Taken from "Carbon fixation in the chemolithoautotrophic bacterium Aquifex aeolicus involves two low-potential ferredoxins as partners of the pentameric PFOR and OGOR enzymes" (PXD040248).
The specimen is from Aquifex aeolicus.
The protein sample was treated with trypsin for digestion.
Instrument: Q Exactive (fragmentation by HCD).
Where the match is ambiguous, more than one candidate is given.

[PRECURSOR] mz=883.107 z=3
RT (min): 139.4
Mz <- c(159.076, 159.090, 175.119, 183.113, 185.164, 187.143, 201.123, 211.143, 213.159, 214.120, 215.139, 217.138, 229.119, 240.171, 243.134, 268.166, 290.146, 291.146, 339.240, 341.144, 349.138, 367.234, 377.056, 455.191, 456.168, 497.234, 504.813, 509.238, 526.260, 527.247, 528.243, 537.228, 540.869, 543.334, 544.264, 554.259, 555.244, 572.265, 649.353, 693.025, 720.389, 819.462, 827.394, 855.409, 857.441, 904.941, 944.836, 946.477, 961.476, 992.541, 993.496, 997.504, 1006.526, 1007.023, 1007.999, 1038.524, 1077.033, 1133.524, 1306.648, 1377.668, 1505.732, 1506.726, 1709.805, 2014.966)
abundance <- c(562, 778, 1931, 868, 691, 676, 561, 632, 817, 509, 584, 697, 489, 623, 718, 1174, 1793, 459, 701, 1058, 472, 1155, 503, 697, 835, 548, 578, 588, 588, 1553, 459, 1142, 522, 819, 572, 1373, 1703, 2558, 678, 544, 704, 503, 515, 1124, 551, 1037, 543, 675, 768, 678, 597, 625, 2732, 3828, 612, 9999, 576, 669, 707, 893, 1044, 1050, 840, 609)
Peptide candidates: {"AGTENVPGIVGFGAAAELAM(+15.99)KELDDR": "90%"}
Modified residues: oxidation on M20; Elemental formula: C113H183N31O40S; Monoisotopic mass: 2646.2959 Da; Bonds covered: 10 of 25; Protein: cysteine desulfurase (nifS2, O66947); Species: Aquifex aeolicus; Precursor neutral mass: 2646.299 Da; Order taken from the database: A1-V6, P7-G8, G11-F12, G13-A14, A16-L18, A19-D24
Peaks accounted for: 175.119: y1; 290.146: y2; 497.234: y8(2+); 1306.648: y11; 1377.668: y12; 1505.732: y14; 1709.805: y16; 855.409: y16(2+); 904.941: y17(2+); 961.476: y18(2+); 1038.524: y20(2+); 572.265: b6; 1006.526: y20-CH4SO(2+); 341.144: b4-H2O; 455.191: b5-H2O; 456.168: b5-NH3; 554.259: b6-H2O; 555.244: b6-NH3; 159.076: internal GT; 185.164: internal IV-CO; 201.123: internal LD-CO; 213.159: internal IV; 214.120: internal NV; 215.139: internal EL-CO; 229.119: internal LD; 243.134: internal EL; 268.166: internal PGI; 367.234: internal VPGI; 1007.023: y20-CH4SO(2+) 13C; 1506.726: y14 13C